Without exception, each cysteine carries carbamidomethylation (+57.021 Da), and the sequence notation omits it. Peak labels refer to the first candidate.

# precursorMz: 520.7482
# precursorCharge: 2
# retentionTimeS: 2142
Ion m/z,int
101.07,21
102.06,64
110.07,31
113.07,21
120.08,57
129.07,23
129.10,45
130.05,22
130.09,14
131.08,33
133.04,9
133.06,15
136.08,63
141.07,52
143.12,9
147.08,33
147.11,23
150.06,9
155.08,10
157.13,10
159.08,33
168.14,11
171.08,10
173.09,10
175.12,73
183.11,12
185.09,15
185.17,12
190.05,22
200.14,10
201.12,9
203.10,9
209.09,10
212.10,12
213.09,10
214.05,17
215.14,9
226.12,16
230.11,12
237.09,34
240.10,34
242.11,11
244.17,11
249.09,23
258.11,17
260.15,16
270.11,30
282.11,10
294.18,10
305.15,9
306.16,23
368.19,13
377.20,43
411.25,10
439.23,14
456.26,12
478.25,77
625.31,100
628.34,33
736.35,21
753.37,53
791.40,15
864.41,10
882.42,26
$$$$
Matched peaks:
m/z 175.12: y1 +R
m/z 306.16: y2 +M
m/z 377.20: y3 +A
m/z 478.25: y4 +T
m/z 625.31: y5 +F
m/z 753.37: y6 +Q
m/z 882.42: y7 +E
m/z 159.08: b2 +GT
m/z 736.35: y6-NH3
m/z 368.19: y6-H2O 2+
m/z 864.41: y7-H2O
m/z 141.07: b2-H2O
m/z 270.11: b3-H2O
m/z 131.08: a2
m/z 155.08: TA-H2O internal
m/z 173.09: TA internal
m/z 230.11: EQ-CO internal
m/z 240.10: EQ-H2O internal
m/z 258.11: EQ internal
m/z 101.07: immonium Q
m/z 102.06: immonium E
m/z 120.08: immonium F
First choice: GTEQFTAMR
Assignment confidence: high, 99%
Alternatives: none found
Modified residues: none
Chemical formula: C43H69N13O15S
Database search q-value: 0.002
Residues whose order the peaks leave open: G1-T2

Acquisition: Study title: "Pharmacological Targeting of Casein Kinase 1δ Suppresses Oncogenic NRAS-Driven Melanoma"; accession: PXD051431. Sample: Homo sapiens. Sample details: strain: SK-MEL-103; material: cells; treatment: bait: FLAG-S-NRAS Q61R; extract: tandem affinity purification (anti-FLAG then S-protein). Proteins were cut into peptides with trypsin. Instrument: Q Exactive; fragmentation: HCD.